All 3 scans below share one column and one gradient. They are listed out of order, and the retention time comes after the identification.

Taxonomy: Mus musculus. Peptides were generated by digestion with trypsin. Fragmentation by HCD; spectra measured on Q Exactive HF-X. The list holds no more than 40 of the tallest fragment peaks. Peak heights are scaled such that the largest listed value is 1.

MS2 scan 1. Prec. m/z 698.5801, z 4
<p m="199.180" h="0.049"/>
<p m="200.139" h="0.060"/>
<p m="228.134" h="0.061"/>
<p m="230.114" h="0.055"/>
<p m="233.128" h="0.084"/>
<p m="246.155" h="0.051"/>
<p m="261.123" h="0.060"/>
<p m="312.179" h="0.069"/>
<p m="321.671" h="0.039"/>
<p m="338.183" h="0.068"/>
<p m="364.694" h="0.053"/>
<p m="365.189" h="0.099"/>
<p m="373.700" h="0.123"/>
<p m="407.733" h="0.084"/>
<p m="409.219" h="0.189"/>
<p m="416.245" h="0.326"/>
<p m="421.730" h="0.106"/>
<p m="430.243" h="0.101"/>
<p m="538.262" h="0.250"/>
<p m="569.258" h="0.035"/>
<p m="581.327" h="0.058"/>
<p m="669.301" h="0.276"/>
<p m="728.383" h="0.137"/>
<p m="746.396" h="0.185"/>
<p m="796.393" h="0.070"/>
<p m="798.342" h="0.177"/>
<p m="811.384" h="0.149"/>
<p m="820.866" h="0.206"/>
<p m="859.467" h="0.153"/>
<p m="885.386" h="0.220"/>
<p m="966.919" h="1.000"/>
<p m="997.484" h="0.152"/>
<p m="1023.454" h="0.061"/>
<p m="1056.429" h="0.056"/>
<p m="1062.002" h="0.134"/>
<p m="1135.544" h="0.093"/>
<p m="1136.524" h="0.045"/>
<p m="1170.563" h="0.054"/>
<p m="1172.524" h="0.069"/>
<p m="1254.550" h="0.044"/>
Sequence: KRPYNSIYETREPTEEEMEAYR
Confidence: high
Peak annotations: 261.123 [y4-NH3^2] | 321.671 [b5-NH3^2] | 338.183 [y2] | 364.694 [b6-H2O^2] | 365.189 [b6-NH3^2] | 373.700 [b6^2] | 409.219 [y3] | 421.730 [b7-NH3^2] | 430.243 [b7^2] | 538.262 [y4] | 669.301 [y5] | 728.383 [b6-H2O] | 746.396 [b6] | 798.342 [y6] | 820.866 [y13^2] | 885.386 [y14^2] | 966.919 [y15^2] | 997.484 [b16^2] | 1023.454 [y16^2] | 1056.429 [y8] | 1062.002 [b17^2]
Recorded at 43.3 min

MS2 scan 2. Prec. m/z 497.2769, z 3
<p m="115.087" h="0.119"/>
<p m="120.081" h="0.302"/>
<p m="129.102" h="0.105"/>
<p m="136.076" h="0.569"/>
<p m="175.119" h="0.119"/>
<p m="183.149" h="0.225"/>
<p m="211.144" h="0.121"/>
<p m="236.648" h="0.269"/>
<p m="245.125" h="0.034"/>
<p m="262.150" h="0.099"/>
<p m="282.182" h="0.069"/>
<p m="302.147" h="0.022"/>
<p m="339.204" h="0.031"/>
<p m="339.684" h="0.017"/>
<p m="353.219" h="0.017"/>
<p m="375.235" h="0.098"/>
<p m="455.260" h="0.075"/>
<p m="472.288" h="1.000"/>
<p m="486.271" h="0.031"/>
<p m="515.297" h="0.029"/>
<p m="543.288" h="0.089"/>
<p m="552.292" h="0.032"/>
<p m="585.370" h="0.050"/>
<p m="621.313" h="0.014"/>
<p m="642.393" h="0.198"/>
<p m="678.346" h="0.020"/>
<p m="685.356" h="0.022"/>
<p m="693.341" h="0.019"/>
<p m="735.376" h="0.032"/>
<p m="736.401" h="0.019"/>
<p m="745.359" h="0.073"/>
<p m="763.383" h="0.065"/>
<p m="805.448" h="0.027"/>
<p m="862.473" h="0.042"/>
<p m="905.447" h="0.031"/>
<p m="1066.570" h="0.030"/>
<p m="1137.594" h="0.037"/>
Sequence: AAPLAGFGYGLPISR
Confidence: high
Peak annotations: 115.087 [a2] | 120.081 [imm(F)] | 136.076 [imm(Y)] | 175.119 [y1] | 183.149 [internal PL-CO] | 211.144 [internal PL] | 236.648 [y4^2] | 245.125 [y2-NH3] | 262.150 [y2] | 282.182 [internal APL] | 339.204 [internal PLAG] | 353.219 [b4] | 375.235 [y3] | 455.260 [y4-NH3] | 472.288 [y4] | 486.271 [internal PLAGF] | 543.288 [internal PLAGFG] | 585.370 [y5] | 642.393 [y6] | 685.356 [b8] | 805.448 [y7] | 862.473 [y8] | 905.447 [b10] | 1066.570 [y10] | 1137.594 [y11]
Recorded at 77.6 min

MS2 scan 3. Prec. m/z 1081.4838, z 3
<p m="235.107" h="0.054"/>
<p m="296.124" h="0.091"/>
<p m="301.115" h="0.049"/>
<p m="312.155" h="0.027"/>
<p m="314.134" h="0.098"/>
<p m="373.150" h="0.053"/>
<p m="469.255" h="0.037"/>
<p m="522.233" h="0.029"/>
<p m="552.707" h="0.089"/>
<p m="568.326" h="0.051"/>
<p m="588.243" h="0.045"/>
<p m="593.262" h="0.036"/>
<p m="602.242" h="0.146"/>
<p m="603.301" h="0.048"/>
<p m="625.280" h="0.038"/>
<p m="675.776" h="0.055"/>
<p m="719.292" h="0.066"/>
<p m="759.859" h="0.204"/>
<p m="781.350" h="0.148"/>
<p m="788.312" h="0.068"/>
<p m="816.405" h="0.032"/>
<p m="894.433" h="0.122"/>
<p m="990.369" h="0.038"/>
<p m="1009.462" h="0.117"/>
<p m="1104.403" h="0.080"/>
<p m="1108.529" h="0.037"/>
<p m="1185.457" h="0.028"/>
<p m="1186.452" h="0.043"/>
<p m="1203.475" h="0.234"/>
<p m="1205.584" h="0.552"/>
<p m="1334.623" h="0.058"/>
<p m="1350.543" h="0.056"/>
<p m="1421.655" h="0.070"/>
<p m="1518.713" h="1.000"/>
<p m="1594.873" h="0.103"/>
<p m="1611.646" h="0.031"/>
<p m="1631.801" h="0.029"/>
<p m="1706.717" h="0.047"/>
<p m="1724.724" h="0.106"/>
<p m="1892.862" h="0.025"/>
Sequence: NGEESKDDDNVFSSSLPSEPVDISTAMSER
Confidence: high
Peak annotations: 235.107 [internal FS] | 296.124 [internal PSE-H2O] | 301.115 [b3] | 312.155 [internal PVD] | 314.134 [internal PSE] | 522.233 [y4] | 552.707 [b10^2] | 602.242 [b11^2] | 603.301 [y11^2] | 625.280 [internal PSEPVD] | 675.776 [b12^2] | 719.292 [b13^2] | 759.859 [y14^2] | 781.350 [y7] | 816.405 [y15^2] | 894.433 [y8] | 990.369 [b9] | 1009.462 [y9] | 1104.403 [b10] | 1108.529 [y10] | 1185.457 [b11-H2O] | 1186.452 [b11-NH3] | 1203.475 [b11] | 1205.584 [y11] | 1334.623 [y12] | 1350.543 [b12] | 1421.655 [y13] | 1518.713 [y14] | 1611.646 [b15] | 1631.801 [y15] | 1706.717 [b16-H2O] | 1724.724 [b16]
Recorded at 76.0 min